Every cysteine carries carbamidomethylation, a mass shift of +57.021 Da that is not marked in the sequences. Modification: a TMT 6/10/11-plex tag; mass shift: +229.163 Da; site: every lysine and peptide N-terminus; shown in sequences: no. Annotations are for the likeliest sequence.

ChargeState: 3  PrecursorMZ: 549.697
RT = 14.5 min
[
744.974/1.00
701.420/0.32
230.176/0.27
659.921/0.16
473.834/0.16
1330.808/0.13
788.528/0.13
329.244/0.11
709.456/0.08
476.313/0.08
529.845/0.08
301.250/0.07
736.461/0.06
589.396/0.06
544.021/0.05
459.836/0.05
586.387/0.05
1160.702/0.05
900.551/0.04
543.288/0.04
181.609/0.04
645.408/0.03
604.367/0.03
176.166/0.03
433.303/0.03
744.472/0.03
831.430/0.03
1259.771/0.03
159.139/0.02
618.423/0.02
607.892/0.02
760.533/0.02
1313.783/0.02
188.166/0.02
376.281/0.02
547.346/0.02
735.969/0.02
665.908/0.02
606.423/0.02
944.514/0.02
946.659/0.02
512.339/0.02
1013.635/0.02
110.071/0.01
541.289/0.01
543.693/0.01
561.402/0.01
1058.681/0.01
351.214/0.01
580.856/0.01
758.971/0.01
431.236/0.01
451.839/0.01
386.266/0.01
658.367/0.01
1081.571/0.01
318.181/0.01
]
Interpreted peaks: a1+ = 301.250, b1+ = 329.244, y5++ = 351.214, y1+ = 376.281, y2+ = 433.303, b4++ = 473.834, b2+ = 476.313, y6++ = 529.845, p-H2O+++ = 543.693, p-NH3+++ = 544.021, y3+ = 547.346, a3+ = 561.402, y7++ = 586.387, b3+ = 589.396, y4+ = 604.367, b7++ = 607.892, internal FIK = 618.423, y8++ = 659.921, y5+ = 701.420, b4+ = 946.659, y6+ = 1058.681
Sequence: VFIKPGNGK (confidence 99%)
Modifications: only the fixed ones
Protein: Small ribosomal subunit protein uS9 (rpsI, P0A7X5)
Location: 19-27
Residues whose order the peaks leave open: none

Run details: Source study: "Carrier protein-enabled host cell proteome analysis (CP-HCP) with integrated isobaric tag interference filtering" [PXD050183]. Origin (species): Escherichia coli. The study tests how a high-abundance recombinant protein (BSA) interferes with quantification of E. coli host cell proteins in TMT-multiplexed carrier-proteome experiments. It compares MS2 and MS3 (SPS with real-time search) acquisition methods and introduces an interference detection channel to flag co-isolation and co-fragmentation. Sample conditions: strain: DH5-alpha; material: cell lysate digest; medium: LB broth. Peptides were generated by digestion with trypsin. Precursors were fragmented using HCD; instrument: Orbitrap Fusion.